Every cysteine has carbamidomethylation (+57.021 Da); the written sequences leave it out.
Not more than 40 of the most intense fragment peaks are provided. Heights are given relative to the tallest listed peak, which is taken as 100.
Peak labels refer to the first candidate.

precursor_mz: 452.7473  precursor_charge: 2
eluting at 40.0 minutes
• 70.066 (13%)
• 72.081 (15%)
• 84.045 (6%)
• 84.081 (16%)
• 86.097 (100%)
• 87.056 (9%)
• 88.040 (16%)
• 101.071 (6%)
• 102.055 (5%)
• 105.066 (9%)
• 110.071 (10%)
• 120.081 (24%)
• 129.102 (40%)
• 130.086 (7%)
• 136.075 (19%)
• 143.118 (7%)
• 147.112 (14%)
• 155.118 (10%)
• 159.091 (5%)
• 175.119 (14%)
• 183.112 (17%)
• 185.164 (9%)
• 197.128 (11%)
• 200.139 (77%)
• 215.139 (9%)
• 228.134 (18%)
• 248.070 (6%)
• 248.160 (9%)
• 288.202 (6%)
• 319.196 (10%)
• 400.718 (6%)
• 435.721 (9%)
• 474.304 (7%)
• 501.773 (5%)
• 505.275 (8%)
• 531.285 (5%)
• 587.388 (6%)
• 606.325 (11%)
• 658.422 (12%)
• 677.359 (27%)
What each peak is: {"y1": 147.112, "y2": 248.160, "y3": 319.196, "y4": 505.275, "y5": 606.325, "y6": 677.359, "b2": 228.134, "y1-H2O": 129.102, "y1-NH3": 130.086, "a1": 87.056, "a2": 200.139, "imm. K-NH3": 84.081, "imm. L/I": 86.097, "imm. W": 159.091}
Best hit: NLATWATK
Confidence: 99%
Modifications: none
Formula: C41H65N11O12
Calculated mass: 903.4814 Da
Error: -1.5 ppm
Share of listed intensity explained: 57%
Backbone bonds with an ion: 6 of 7
Precursor neutral mass: 903.480 Da
Order taken from the database: N1-L2

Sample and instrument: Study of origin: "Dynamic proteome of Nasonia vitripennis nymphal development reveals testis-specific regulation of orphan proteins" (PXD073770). Derived from Nasonia vitripennis. Digestion of the proteins employed trypsin. Acquisition was done on Q Exactive HF.